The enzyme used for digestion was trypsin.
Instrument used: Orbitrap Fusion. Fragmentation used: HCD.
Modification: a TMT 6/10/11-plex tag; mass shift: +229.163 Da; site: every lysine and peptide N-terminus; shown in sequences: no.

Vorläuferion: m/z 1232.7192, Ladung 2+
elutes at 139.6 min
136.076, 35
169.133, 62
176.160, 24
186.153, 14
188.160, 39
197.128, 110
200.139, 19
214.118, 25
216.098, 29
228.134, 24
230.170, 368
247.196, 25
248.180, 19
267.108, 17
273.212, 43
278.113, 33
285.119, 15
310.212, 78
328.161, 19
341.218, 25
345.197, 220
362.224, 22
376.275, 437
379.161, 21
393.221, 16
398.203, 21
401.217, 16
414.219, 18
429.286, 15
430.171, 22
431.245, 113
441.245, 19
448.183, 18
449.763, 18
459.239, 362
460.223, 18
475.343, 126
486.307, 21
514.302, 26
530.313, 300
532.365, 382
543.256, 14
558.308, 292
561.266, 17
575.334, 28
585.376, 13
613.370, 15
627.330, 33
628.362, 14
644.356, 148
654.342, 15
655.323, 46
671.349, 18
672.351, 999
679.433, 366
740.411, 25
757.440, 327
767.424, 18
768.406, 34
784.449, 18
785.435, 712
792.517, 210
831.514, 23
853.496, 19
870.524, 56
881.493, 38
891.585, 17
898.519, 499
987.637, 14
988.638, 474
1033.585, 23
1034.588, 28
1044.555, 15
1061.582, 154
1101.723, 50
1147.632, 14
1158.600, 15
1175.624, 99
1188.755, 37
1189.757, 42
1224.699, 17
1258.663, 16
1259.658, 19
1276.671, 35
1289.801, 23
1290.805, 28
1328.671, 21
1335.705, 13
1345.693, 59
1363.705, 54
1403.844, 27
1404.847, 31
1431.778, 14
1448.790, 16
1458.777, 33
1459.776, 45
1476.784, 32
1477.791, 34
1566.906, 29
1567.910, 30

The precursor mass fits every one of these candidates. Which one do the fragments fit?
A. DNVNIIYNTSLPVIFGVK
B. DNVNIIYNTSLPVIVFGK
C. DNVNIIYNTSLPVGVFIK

A (DNVNIIYNTSLPVIFGVK).

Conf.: 99%
Peak labels:
- 672.351: b4
- 785.435: b5
- 898.519: b6
- 988.638: y7
- 376.275: y1
- 532.365: y3
- 230.170: cleaved tag
- 679.433: y4
- 459.239: b2
- 757.440: a5
- 530.313: a3
- 558.308: b3
- 345.197: b1
- 792.517: y5
- 1061.582: b7
- 644.356: a4
- 475.343: y2
- 431.245: a2
- 197.128: internal-PV
- 1175.624: b8
- 310.212: internal-LPV
- 169.133: internal-PV-CO
- 1345.693: b10-H2O
- 870.524: a6
- 1363.705: b10
- 1101.723: y8
- 655.323: b4-NH3
- 1459.776: b11-H2O isotope
- 1189.757: y9 isotope
- 881.493: b6-NH3
- 1188.755: y9
- 1276.671: b9
- 136.076: immonium Y
- 1477.791: b11 isotope
- 768.406: b5-NH3
- 278.113: internal-YN
- 1458.777: b11-H2O
- 1476.784: b11
- 1404.847: y11 isotope
- 1567.910: y12 isotope
- 216.098: internal-NT
- 1566.906: y12
- 1034.588: a7 isotope
- 1290.805: y10 isotope
- 1403.844: y11
- 514.302: internal-PVIFG
- 341.218: internal-NII
- 214.118: internal-NV
- 228.134: internal-NI
- 1289.801: y10
- 1033.585: a7
- 379.161: internal-YNT
- 1259.658: b9-H2O isotope
- 200.139: internal-NI-CO
- 441.245: internal-NVNI
- 328.161: internal-NVN
- 767.424: b5-H2O
- 891.585: y6
- 1448.790: a11
- 1258.663: b9-H2O
- 613.370: internal-PVIFGV
- 1044.555: b7-NH3
- 654.342: b4-H2O
- 1158.600: b8-NH3
- 1147.632: a8
- 1335.705: a10